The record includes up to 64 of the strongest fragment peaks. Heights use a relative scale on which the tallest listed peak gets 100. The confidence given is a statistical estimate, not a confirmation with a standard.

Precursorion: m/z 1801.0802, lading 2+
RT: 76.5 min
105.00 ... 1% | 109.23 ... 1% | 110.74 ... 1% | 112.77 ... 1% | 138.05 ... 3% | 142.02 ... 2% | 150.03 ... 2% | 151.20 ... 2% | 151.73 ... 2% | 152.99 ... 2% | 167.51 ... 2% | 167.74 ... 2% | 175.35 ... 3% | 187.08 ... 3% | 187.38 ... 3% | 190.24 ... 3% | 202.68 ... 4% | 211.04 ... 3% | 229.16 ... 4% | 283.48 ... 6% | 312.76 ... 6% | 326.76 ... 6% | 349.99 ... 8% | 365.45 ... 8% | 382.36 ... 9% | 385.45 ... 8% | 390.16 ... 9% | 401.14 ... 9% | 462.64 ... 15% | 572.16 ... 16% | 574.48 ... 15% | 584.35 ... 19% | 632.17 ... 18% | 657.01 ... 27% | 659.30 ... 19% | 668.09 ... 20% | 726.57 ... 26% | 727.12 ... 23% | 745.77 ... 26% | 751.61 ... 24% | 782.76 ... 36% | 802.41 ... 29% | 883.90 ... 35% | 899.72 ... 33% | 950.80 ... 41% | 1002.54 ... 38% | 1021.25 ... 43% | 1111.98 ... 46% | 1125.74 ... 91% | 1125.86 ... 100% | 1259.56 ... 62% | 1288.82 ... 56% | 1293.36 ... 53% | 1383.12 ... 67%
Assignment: unassigned
Precursor neutral mass: 3600.146 Da

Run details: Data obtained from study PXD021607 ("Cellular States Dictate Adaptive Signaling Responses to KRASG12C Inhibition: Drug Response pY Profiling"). organism=Homo sapiens. Experimental condition: material: KRAS G12C lung cancer cell lines; genotype: KRAS G12C; extract: phosphotyrosine peptide enrichment (anti-pY-1000 and IMAC). Digestion: trypsin. Acquired on Q Exactive.